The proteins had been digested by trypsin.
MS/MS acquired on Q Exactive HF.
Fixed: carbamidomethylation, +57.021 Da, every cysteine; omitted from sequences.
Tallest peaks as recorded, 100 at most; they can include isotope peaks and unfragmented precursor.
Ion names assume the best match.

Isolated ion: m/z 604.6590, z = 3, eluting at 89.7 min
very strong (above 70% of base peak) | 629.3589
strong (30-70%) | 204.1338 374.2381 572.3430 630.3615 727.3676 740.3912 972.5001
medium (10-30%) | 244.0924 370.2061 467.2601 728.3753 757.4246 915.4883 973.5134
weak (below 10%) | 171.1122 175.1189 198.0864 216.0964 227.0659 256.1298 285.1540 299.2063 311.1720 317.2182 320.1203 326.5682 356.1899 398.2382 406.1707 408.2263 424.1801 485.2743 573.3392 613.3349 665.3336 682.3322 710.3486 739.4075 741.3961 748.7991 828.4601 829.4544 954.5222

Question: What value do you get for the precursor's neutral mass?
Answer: Result 1810.955 Da; calc: (m/z − 1.00728) × 3.

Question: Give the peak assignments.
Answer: 204.1338 -> y2 +GK | 317.2182 -> y3 +L | 374.2381 -> y4 +G | 572.3430 -> y6 +PT | 629.3589 -> y7 +G | 757.4246 -> y8 +Q | 828.4601 -> y9 +A | 915.4883 -> y10 +S | 972.5001 -> y11 +G | 244.0924 -> b2 +DQ | 485.2743 -> b4 +KL | 613.3349 -> b6 +GA | 727.3676 -> b7 +N | 299.2063 -> y3-H2O | 739.4075 -> y8-H2O | 740.3912 -> y8-NH3 | 370.2061 -> y8-H2O^2+ | 227.0659 -> b2-NH3 | 467.2601 -> b4-H2O | 710.3486 -> b7-NH3 | 216.0964 -> a2 | 171.1122 -> int. LG | 256.1298 -> int. GPT | 285.1540 -> int. NIG | 356.1899 -> int. LGAN | 630.3615 -> y7 M+1 | 728.3753 -> b7 M+1 | 741.3961 -> y8-NH3 M+1

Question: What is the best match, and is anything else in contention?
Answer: DQKLGANIGSAQGPTGLGK
Conf.: confident

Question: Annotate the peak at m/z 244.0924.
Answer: At m/z 244.0924: b2, corresponding to the first 2 residues (DQ), charge 1+.

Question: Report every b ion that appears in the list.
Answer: b2, b4, b6 and b7.

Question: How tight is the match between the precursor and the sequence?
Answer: m/z calculated: 604.6585. Resulting error: +0.8 ppm.

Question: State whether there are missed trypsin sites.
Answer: Yes, 1: after K3.